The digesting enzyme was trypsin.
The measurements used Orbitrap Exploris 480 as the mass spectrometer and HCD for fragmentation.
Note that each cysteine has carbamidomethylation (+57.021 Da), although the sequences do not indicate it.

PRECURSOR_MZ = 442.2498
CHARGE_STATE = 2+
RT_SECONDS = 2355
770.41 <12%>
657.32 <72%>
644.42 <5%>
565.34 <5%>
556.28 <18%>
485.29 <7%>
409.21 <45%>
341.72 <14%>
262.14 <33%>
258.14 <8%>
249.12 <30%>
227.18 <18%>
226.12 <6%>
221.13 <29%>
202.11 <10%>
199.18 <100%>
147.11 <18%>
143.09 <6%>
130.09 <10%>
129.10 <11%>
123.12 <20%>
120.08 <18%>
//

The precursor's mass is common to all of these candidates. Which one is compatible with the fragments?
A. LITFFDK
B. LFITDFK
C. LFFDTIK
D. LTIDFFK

LITFFDK, listed as A. Matching the b and y ions to the spectrum gives 7 for A, 3 for B, 2 for C and 3 for D.

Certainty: 99%
Peak annotations:
120.08	immonium F
129.10	y1-H2O
130.09	y1-NH3
147.11	y1
199.18	a2
221.13	internal-TF-CO
227.18	b2
249.12	internal-TF
262.14	y2
409.21	y3
556.28	y4
657.32	y5
770.41	y6